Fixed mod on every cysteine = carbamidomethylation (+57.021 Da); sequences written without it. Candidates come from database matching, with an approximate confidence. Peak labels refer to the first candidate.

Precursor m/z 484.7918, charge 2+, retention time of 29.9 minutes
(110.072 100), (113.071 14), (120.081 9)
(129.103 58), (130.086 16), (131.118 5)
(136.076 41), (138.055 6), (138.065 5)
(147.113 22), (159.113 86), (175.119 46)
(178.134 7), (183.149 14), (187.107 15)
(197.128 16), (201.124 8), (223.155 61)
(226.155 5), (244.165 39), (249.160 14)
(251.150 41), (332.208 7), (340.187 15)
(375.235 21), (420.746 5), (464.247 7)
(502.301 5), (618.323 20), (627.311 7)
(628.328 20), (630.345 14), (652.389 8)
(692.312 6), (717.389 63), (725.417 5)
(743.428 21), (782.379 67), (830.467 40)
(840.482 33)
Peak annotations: [(129.10, "y(1)-H2O"), (130.09, "y(1)-NH3"), (147.11, "y(1)"), (226.16, "b(2)"), (244.17, "y(2)"), (340.19, "int. PIE"), (420.75, "y(8) 2+"), (630.35, "y(6)"), (725.42, "b(7)"), (743.43, "y(7)"), (840.48, "y(8)")]
Possible sequences:
  KPIEVSAPK	99%
Mass error: -1.2 ppm; Backbone bonds with an ion: 5 of 8; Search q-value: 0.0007; Neutral mass: 967.569 Da; Order not shown by the fragments: E4-A7

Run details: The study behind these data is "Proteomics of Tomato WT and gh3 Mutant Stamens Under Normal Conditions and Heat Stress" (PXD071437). Organism: Solanum lycopersicum. Protease used: trypsin. The spectra were recorded on Q Exactive.